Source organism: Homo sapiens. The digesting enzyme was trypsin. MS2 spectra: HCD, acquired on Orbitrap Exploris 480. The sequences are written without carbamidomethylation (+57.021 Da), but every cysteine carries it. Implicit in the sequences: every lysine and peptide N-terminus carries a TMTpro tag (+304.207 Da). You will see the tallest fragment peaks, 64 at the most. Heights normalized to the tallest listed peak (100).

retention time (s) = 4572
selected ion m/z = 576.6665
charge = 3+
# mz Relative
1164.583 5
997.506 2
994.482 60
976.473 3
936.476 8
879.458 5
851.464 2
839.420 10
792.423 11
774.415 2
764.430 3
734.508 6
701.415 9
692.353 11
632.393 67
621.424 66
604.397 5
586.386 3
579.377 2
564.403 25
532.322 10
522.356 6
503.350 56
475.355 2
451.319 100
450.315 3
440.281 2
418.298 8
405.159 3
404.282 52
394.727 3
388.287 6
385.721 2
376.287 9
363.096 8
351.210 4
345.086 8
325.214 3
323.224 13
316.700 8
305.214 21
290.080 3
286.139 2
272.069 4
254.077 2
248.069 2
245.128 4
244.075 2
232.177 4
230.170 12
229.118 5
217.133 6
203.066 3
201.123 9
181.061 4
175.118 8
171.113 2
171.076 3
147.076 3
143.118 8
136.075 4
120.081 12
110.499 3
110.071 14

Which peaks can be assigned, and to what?
451.32,y1
564.40,y2
621.42,y3
734.51,y4
404.28,b1
503.35,b2
632.39,b3
792.42,b4
879.46,b5
994.48,b6
1164.58,b8
774.42,b4-H2O
976.47,b6-H2O
376.29,a1
475.36,a2
604.40,a3
764.43,a4
851.46,a5
143.12,internal-LG-CO
171.11,internal-LG
201.12,internal-VQ[+0.9840]-CO
203.07,internal-SD
229.12,internal-VQ[+0.9840]
248.07,internal-CS
286.14,internal-DLG
290.08,internal-Q[+0.9840]C
345.09,internal-CSD-H2O
363.10,internal-CSD
305.21,intact tag

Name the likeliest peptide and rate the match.
VVQ[+0.9840]CSDLGLK
Assignment confidence: 0.99

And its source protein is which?
Biglycan (BGN, P21810), residues 73 to 82.

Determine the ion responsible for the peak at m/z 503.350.
m/z: 503.350 | Ion: b2 | Description: the first 2 residues (VV), charge 1+

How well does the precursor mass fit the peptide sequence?
The theoretical value, m/z 576.6668, yields a relative error of -0.5 ppm.